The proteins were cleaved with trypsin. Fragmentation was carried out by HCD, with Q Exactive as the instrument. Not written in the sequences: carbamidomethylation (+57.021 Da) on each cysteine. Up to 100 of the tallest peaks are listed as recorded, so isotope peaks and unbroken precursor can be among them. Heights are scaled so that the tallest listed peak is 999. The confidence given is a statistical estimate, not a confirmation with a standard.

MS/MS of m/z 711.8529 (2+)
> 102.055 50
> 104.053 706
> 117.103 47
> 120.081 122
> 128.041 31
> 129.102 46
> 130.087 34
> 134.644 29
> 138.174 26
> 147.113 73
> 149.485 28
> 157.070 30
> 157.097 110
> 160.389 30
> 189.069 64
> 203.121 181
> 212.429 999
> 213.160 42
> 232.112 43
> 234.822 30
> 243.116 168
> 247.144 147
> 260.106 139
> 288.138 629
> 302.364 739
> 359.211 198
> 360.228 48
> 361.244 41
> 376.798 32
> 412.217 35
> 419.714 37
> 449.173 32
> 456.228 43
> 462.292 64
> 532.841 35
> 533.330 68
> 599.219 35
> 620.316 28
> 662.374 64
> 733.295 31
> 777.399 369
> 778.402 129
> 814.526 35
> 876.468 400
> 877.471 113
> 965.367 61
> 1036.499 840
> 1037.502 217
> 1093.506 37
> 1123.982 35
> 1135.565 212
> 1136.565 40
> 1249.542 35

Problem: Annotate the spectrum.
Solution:
  102.06 imm E
  104.05 imm M
  129.10 a2
  130.09 y1-17
  147.11 y1
  157.10 b2
  189.07 internal GM
  232.11 internal VC-28
  260.11 internal VC
  288.14 b3
  361.24 y3
  462.29 y4
  533.33 y5
  662.37 y6
  777.40 y7
  778.40 y7 13C
  876.47 y8
  877.47 y8 13C
  1036.50 y9
  1037.50 y9 13C
  1135.57 y10
  1136.57 y10 13C

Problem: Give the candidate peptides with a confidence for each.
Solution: VGMVCVDEATTLK
Reliability: 99%

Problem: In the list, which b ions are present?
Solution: b2 and b3.

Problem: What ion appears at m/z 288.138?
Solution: Peak m/z 288.138 -> b3: the first 3 residues (VGM), charge 1+.

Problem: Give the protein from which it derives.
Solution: Large ribosomal subunit protein uL22 (rplV, Q5ZYN8), residues 72 to 84.

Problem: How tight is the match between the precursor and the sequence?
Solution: The calculated m/z equals 711.8520; accordingly, the error equals +1.3 ppm.